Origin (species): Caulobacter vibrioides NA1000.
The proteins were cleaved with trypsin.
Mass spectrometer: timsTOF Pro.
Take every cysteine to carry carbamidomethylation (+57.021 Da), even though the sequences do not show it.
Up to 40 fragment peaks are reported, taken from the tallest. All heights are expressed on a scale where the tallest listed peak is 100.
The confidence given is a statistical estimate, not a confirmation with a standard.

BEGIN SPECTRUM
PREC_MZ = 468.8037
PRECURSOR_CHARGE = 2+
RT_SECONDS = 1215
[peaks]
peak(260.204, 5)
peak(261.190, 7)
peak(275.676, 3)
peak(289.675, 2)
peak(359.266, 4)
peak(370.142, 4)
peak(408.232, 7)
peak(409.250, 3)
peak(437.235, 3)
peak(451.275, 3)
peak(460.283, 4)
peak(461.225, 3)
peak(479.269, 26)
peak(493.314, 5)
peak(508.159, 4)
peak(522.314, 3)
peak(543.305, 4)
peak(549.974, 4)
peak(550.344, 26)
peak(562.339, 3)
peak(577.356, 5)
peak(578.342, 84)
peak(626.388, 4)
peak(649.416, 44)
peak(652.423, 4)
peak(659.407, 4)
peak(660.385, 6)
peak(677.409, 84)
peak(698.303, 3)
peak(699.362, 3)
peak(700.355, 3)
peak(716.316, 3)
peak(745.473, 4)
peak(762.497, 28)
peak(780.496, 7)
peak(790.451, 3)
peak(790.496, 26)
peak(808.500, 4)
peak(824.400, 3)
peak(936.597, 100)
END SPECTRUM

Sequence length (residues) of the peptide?
It contains 9 residues.

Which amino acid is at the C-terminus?
K (lysine).

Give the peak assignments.
y3 = 359.27, y8 = 780.50, b4 = 408.23, b5 = 479.27, b6 = 578.34, b6(2+) = 289.68, b7 = 677.41, b8 = 790.50, b7-H2O = 659.41, b7-NH3 = 660.39, a5 = 451.28, a6 = 550.34, a7 = 649.42, a8 = 762.50, parent-NH3(2+) = 460.28, parent = 936.60

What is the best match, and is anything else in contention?
RPPGAVVLK
Confidence in the match: 0.99

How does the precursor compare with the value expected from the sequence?
With a calculated m/z of 468.8031, the error comes to +1.3 ppm.

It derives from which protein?
Inositol transport ATP-binding protein IatA (iatA, A0A0H3C4W6), residues 250 to 258.